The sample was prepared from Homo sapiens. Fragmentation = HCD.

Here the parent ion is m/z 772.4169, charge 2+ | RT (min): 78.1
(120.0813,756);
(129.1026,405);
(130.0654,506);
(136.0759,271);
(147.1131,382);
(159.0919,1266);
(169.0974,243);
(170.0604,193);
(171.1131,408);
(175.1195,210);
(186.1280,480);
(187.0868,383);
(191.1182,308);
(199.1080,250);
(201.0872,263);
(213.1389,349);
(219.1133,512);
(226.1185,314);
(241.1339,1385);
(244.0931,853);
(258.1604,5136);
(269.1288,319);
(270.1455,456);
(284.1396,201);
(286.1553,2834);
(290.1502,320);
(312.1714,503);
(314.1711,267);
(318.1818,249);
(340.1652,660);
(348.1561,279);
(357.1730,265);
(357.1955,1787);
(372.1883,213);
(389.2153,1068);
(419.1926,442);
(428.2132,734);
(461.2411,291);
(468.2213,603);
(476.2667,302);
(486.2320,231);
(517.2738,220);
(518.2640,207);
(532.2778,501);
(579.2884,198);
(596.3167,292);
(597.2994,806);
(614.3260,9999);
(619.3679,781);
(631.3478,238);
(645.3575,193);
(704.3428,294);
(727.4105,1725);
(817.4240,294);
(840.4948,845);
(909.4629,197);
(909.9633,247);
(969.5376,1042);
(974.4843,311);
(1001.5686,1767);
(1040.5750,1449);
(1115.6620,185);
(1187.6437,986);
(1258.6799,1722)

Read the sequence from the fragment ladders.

The precursor m/z of 772.4169 at charge 2+ translates to a neutral mass of 1542.819 Da.

For the y series, read from the C-terminus and start from water plus a proton (19.018):
y1 147.1131: +128.0953 = K
y3 389.2153: +242.1022 = a gap consistent with N + Q
y4 517.2738: +128.0585 = Q
y5 614.3260: +97.0522 = P
y6 727.4105: +113.0845 = L/I
y7 840.4948: +113.0843 = L/I
y8 969.5376: +129.0428 = E
y9 1040.5750: +71.0374 = A
y10 1187.6437: +147.0687 = F
y11 1258.6799: +71.0362 = A
From the end of the y ladder to the whole peptide (MH+): 285.15 = a gap consistent with E + R, or V + W

b ions in order from the N-terminus, measured from a proton (1.007):
b2 286.1553: +285.1480 = a gap consistent with E + R, or V + W
b3 357.1955: +71.0402 = A
b? 704.3428: +347.1473 = a stretch that the mass alone does not identify
b? 817.4240: +113.0812 = L/I

Sequence with mass gaps: [gap 285.1480]AFAELLPQ[gap 242.1022]K. I and L are not distinguished.

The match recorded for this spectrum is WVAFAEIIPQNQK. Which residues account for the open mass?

285.1480 Da is WV, whose residues add up to 285.148.
242.1022 Da is NQ, whose residues add up to 242.102.
Its calculated mass is 1542.819 Da, and the precursor gives 1542.819.

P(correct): 99%
Assignments: 120.0813 = imm. F | 129.1026 = y1-H2O | 147.1131 = y1 | 159.0919 = imm. W | 171.1131 = VA internal | 191.1182 = AF-CO internal | 201.0872 = AE internal | 219.1133 = AF internal | 226.1185 = PQ internal | 258.1604 = a2 | 286.1553 = b2 | 290.1502 = AFA internal | 314.1711 = AEI internal | 318.1818 = VAF internal | 348.1561 = FAE internal | 357.1955 = b3 | 372.1883 = y3-NH3 | 389.2153 = y3 | 419.1926 = AFAE internal | 461.2411 = FAEI internal | 468.2213 = PQNQ internal | 476.2667 = y8-H2O++ | 517.2738 = y4 | 597.2994 = y5-NH3 | 614.3260 = y5 | 704.3428 = b6 | 727.4105 = y6 | 817.4240 = b7 | 840.4948 = y7 | 969.5376 = y8 | 1040.5750 = y9 | 1187.6437 = y10 | 1258.6799 = y11